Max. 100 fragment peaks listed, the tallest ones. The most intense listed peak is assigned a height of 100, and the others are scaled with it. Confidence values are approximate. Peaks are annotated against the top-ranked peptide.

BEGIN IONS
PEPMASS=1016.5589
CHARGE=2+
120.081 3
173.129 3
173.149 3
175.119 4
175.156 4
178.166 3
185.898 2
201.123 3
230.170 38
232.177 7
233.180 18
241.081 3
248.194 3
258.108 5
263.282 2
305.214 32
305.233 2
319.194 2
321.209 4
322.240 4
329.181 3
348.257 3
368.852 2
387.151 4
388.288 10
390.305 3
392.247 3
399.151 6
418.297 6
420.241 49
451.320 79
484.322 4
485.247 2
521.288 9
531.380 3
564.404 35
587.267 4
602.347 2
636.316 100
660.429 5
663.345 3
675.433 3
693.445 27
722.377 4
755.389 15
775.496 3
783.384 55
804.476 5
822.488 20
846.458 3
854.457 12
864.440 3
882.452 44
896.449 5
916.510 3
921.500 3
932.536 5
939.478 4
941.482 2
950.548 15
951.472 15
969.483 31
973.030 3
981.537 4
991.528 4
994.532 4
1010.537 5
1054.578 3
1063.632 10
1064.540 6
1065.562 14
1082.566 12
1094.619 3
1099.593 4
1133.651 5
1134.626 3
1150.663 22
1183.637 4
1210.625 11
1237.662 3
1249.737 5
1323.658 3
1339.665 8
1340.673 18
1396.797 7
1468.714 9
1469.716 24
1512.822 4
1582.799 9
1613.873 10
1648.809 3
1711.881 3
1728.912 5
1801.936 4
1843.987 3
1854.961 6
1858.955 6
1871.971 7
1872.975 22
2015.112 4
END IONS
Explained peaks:
- y1 +K(tmtpro), 451.32
- y2 +L, 564.40
- y3 +E, 693.45
- y4 +E, 822.49
- y5 +Q, 950.55
- y6 +L, 1063.63
- y7 +S, 1150.66
- y8 +V, 1249.74
- y9 +F, 1396.80
- b1 +(tmtpro)-D, 420.24
- b2 +T, 521.29
- b3 +D, 636.32
- b4 +F, 783.38
- b5 +V, 882.45
- b6 +S, 969.48
- b7 +L, 1082.57
- b8 +Q, 1210.63
- b9 +E, 1339.67
- b10 +E, 1468.71
- y3-H2O, 675.43
- y4-H2O, 804.48
- y5-H2O, 932.54
- b5-H2O, 864.44
- b6-H2O, 951.47
- a1, 392.25
- a4, 755.39
- a5, 854.46
- a7, 1054.58
- int. SL-CO, 173.13
- int. SL, 201.12
- int. QE, 258.11
- int. SLQ, 329.18
- int. QEE, 387.15
- immonium F, 120.08
- whole tag, 305.21
Likeliest peptide: (tmtpro)-DTDFVSLQEELK(tmtpro)
Match probability: 0.99
Elemental formula: C78[13C]14H148N16[15N]4O30 | Calculated monoisotopic mass: 2031.1021 Da | Error: +0.5 ppm | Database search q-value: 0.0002 | Source protein: Sarcolemmal membrane-associated protein (Slmap, Q3URD3) | Protein's organism: Mus musculus | Neutral mass: 2031.103 Da | Order taken from the database: none

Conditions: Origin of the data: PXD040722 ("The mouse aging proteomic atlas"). Sample source (organism): Mus musculus. The sample: strain: C57BL/6J; genotype: wild type; mixed in run: ages 6, 15, 24 and 30 months. Enzyme used for proteolysis: trypsin. The experiment used Orbitrap Fusion Lumos as its mass spectrometer.